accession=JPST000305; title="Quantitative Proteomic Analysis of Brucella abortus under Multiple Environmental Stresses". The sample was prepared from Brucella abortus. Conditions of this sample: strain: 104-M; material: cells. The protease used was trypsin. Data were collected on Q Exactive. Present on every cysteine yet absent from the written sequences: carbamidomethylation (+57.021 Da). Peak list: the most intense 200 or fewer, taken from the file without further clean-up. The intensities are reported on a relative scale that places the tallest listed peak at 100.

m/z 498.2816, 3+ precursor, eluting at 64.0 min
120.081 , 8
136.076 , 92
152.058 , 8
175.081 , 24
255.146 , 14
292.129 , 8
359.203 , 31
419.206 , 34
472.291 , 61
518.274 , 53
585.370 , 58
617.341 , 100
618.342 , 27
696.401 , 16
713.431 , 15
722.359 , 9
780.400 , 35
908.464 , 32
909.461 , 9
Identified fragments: 120.08 [immonium F]; 136.08 [immonium Y]; 255.15 [y2-NH3]; 292.13 [YQ internal]; 359.20 [y3]; 419.21 [b3]; 472.29 [y4]; 518.27 [b4]; 585.37 [y5]; 617.34 [b5]; 618.34 [b5 M+1]; 696.40 [y6-NH3]; 713.43 [y6]; 780.40 [b6]; 908.46 [b7]; 909.46 [b7 M+1]
Sequences that fit:
  RFDVVYQLLSPR (confident, 99%)
Modifications: none | Chemical formula: C69H109N19O18 | Explained intensity: 94% | Bonds covered: 7 of 11 | Protein match: NADH-quinone oxidoreductase subunit C (nuoC, Q57DU9) | Location: 72-83 | Protein's organism: Brucella abortus | Measured neutral mass: 1491.823 Da | Residues whose order the peaks leave open: R1-D3, S10-R12